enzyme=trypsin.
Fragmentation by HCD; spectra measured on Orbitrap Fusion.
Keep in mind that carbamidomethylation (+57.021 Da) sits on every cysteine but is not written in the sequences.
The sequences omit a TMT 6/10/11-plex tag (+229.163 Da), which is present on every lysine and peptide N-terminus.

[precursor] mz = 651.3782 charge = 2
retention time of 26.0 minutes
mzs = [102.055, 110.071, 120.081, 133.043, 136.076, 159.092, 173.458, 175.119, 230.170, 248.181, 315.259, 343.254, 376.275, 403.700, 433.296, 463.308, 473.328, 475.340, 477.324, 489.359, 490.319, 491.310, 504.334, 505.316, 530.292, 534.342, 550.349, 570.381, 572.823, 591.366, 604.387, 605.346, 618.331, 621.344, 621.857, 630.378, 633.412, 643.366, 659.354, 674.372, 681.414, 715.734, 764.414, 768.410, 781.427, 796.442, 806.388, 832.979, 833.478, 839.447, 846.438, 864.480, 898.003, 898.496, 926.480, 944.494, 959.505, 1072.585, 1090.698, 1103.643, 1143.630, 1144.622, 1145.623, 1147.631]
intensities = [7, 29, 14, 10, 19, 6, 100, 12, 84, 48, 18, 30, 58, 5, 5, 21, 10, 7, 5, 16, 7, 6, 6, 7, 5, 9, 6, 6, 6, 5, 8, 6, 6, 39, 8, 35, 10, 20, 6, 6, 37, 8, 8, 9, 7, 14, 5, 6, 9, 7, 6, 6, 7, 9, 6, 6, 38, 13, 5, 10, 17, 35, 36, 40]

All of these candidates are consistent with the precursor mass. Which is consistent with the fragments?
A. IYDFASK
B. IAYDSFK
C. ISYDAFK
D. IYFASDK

Candidate A: IYDFASK.

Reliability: 99%
What each peak is: {"120.081": "imm. F", "136.076": "imm. Y", "230.170": "cleaved tag", "315.259": "a1+", "343.254": "b1+", "376.275": "y1+", "463.308": "y2+", "534.342": "y3+", "621.344": "b3+", "681.414": "y4+", "768.410": "b4+", "796.442": "y5+", "839.447": "b5+", "926.480": "b6+", "959.505": "y6+"}